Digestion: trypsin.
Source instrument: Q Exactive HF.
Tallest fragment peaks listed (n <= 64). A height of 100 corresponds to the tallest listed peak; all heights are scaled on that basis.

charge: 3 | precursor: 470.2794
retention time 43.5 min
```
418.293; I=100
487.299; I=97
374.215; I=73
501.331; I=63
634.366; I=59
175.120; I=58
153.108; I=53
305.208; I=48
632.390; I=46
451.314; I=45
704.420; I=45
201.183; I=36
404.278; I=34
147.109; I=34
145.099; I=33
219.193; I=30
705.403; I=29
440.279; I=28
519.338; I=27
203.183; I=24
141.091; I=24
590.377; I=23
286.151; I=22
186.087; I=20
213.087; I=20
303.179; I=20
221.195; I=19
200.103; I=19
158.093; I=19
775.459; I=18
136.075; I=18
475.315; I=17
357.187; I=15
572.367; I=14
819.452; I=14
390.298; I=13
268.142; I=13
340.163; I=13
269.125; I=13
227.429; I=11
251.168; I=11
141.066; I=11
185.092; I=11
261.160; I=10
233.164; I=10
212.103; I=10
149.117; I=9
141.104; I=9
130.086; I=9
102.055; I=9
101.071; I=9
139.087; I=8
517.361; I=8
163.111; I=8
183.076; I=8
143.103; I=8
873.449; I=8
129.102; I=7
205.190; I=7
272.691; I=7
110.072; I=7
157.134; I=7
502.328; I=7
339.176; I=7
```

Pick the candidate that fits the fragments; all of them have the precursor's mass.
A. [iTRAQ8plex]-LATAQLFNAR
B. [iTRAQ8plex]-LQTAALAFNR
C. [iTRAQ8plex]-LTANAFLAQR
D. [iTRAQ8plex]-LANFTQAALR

[iTRAQ8plex]-LTANAFLAQR (C). Totals of matched b and y ions: 4 for A, 2 for B, 12 for C and 2 for D.

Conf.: near certain
Matched peaks: 101.071 -> imm Q; 158.093 -> y1-NH3; 175.120 -> y1; 186.087 -> AN internal; 200.103 -> AQ internal; 233.164 -> FL-CO internal; 261.160 -> FL internal; 286.151 -> y2-NH3; 303.179 -> y2; 357.187 -> y3-NH3; 374.215 -> y3; 390.298 -> a1; 418.293 -> b1; 487.299 -> y4; 501.331 -> b2-H2O; 519.338 -> b2; 572.367 -> b3-H2O; 590.377 -> b3; 634.366 -> y5; 704.420 -> b4; 705.403 -> y6; 775.459 -> b5; 819.452 -> y7; 873.449 -> y8-NH3